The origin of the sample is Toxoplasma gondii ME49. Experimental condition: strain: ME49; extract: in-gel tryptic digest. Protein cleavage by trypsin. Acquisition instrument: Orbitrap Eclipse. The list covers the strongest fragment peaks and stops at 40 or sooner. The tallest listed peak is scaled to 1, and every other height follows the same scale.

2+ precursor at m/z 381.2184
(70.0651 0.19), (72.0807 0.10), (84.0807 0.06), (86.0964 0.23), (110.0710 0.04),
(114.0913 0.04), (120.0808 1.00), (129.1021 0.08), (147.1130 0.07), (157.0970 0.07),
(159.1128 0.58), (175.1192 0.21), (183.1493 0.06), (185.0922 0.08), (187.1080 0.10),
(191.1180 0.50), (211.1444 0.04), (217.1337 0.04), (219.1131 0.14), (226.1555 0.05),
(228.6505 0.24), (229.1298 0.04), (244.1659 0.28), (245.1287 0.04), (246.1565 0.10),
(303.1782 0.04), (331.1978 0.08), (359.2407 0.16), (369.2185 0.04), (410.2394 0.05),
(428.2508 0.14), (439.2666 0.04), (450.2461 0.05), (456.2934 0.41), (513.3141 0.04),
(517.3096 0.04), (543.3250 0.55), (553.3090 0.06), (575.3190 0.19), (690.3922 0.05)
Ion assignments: y1+ +R at 175.1192 | y2+ +A at 246.1565 | y3+ +I at 359.2407 | y4+ +P at 456.2934 | y4++ at 228.6505 | y5+ +S at 543.3250 | y6+ +F at 690.3922 | b2+ +AF at 219.1131 | y2-NH3+ at 229.1298 | y4-NH3+ at 439.2666 | a2+ at 191.1180 | int. SP-CO at 157.0970 | int. PI-CO at 183.1493 | int. SP at 185.0922 | int. PI at 211.1444 | immonium P at 70.0651 | immonium L/I at 86.0964 | immonium F at 120.0808
Peptide: AFSPIAR
ID confidence: high, 99%
Mods: none; Precursor mass error: -1.2 ppm; Share of listed intensity explained: 65%; Bond coverage: 6 of 6; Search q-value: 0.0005; Protein match: Putative amino acid transporter AAT1 (AAT1, S8G5X3); Protein's organism: Toxoplasma gondii